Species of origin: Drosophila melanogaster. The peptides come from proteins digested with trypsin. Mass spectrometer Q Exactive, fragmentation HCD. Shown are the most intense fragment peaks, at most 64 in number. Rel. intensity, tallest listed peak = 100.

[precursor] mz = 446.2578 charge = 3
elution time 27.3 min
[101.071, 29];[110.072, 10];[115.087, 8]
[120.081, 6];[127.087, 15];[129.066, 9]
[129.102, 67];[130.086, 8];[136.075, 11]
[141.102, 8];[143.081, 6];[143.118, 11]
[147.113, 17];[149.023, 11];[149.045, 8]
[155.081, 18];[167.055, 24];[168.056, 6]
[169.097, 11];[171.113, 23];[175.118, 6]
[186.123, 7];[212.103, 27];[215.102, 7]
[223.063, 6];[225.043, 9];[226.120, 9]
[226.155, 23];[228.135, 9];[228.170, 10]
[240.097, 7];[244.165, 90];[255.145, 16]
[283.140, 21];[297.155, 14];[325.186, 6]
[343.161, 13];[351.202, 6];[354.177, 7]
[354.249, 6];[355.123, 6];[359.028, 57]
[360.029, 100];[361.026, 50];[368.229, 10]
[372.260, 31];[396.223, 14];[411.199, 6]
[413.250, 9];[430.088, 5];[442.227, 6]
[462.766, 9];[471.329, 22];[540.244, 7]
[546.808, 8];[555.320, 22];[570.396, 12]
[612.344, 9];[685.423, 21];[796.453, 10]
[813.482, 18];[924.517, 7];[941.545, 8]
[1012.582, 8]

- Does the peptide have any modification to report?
  No reportable modification.

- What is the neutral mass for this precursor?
  1335.752 Da, where the mass equals 3 times (m/z − 1.00728).

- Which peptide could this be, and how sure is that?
  LGGPAQQDVVKPK (99%)

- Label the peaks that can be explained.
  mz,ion
244.165,y2
129.102,y1-H2O
372.260,y3
101.071,imm Q
212.103,int(GGP)
226.155,y2-H2O
171.113,b2
471.329,y4
555.320,y10 2+
283.140,int(GGPA)
685.423,y6
813.482,y7
147.113,y1
297.155,int(PAQ)
396.223,b5
343.161,int(QDV)
570.396,y5
143.118,a2
796.453,y7-NH3
368.229,a5
612.344,y12 2+
228.135,b3
226.120,int(GPA)
546.808,y10-NH3 2+
941.545,y8
130.086,y1-NH3
1012.582,y9
924.517,y8-NH3
354.177,int(GPAQ)
540.244,int(PAQQD)
442.227,int(QDVV)
325.186,b4
354.249,y3-H2O

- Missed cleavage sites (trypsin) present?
  None.

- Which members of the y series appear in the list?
  y1, y2, y3, y4, y5, y6, y7, y8, y9, y10 and y12.

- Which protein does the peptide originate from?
  FI21110p1 (Dmel\CG15747, Q9VYE3), residues 196 to 208; it is shared, with other genes numbering 1.